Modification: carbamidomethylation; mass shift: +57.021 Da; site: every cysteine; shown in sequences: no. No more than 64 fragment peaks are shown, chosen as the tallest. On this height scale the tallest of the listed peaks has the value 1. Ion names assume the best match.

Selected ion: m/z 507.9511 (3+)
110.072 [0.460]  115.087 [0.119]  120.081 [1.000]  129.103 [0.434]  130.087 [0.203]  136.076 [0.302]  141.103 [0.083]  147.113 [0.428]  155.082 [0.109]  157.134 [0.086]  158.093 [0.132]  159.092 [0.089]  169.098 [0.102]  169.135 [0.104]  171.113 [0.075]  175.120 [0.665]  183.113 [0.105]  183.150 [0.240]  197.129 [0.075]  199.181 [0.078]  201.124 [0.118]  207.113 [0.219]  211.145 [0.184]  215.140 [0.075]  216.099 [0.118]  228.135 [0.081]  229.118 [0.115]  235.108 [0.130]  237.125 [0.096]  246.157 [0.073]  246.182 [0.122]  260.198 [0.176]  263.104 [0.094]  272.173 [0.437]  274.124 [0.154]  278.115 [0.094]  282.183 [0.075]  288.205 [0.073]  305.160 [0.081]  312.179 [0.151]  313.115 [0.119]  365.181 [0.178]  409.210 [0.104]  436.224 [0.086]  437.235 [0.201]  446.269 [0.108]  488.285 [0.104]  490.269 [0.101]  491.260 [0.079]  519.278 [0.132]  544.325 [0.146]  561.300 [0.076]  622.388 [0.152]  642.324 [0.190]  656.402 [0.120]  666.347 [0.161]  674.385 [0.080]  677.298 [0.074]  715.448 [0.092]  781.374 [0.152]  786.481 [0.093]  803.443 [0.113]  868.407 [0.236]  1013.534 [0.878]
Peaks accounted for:
m/z 175.120: y1 +R
m/z 288.205: y2 +L
m/z 215.140: b2 +LT
m/z 158.093: y1-NH3
m/z 197.129: b2-H2O
m/z 136.076: imm Y
What it could be: {"LTGELARTTYQLR": "possible, 50%", "IPTHAAVSASVELAR": "unlikely, 10%"}
Observed mass: 1520.831 Da

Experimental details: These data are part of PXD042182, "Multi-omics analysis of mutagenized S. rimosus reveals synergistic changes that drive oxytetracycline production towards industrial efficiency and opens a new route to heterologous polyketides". Organism: Streptomyces rimosus subsp. rimosus. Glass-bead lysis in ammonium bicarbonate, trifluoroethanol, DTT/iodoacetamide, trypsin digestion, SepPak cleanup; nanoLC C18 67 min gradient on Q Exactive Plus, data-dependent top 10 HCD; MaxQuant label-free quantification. Sample conditions: material: cells. Proteolysis: trypsin. The software merged each recognised isotope cluster into one peak at charge 1.